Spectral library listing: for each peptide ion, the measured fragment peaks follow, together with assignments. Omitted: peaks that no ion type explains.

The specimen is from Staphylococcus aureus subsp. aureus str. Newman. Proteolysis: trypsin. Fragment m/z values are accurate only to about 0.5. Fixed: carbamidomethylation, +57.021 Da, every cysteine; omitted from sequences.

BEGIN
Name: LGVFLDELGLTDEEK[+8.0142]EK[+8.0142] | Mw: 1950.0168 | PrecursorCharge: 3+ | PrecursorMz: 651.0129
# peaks
(841.58 m/z, 100) <y14(2+)>
(919.60 m/z, 39) <y16(2+)>
(768.12 m/z, 35) <y13(2+)>
(890.92 m/z, 26) <y15(2+)>
(711.32 m/z, 17) <y12(2+)>
(894.60 m/z, 2) <y7>
END
Confidence: very high